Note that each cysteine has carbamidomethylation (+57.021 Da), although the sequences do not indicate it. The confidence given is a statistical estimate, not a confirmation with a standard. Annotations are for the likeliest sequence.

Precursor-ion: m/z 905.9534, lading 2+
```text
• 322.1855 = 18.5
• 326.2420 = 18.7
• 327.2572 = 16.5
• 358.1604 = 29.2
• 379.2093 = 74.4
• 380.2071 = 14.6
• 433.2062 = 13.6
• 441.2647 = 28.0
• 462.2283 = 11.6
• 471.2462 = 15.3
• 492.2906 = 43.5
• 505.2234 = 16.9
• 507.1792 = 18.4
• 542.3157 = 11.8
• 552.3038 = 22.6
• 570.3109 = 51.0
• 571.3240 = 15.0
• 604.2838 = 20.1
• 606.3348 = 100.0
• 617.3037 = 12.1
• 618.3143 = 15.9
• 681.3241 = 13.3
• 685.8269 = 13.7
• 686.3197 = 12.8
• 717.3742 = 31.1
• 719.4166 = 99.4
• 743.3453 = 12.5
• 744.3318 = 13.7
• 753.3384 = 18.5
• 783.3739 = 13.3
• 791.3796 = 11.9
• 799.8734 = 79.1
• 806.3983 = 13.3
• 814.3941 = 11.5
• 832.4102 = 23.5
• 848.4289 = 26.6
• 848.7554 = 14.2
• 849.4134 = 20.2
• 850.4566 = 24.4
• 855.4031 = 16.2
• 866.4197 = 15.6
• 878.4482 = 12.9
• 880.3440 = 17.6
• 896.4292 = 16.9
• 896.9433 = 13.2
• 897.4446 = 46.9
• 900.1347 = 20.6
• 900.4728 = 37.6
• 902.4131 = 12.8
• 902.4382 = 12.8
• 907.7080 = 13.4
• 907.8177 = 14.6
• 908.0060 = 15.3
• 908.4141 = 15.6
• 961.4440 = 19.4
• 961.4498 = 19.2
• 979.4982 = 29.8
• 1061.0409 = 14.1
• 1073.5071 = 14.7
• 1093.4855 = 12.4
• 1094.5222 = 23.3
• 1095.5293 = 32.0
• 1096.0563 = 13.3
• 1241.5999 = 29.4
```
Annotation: y2 322.1855; y3 379.2093; y4 492.2906; y5 606.3348; y6 719.4166; y7 850.4566; y8 979.4982; y9 1094.5222; y10 1241.5999; y11++ 685.8269; y12++ 743.3453; y13++ 799.8734; y14++ 849.4134; b3 326.2420; b4 441.2647; b5 570.3109; b6 717.3742; b7 832.4102; b8 961.4498; b5-H2O 552.3038; b7-H2O 814.3941; a5 542.3157; precursor-H2O++ 896.9433; precursor-NH3++ 897.4446; internal-IDE 358.1604; internal-IDEF 505.2234
Putative IDs:
- LVIDEFDEMLNLGFR | 99%
Monoisotopic mass: 1809.8971 Da
Error: -2.7 ppm
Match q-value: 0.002
Observed mass: 1809.892 Da
Residues the ladder does not order: F14-R15

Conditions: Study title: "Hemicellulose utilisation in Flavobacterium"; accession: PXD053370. Species of origin: Flavobacterium sp. F52. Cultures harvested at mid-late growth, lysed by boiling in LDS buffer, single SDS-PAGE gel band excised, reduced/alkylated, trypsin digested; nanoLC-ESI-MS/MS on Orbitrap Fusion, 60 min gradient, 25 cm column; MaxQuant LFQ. Recorded for this sample: material: whole cells; medium: minimal A medium with glucose. The proteins underwent trypsin digestion. The instrument was Orbitrap Fusion.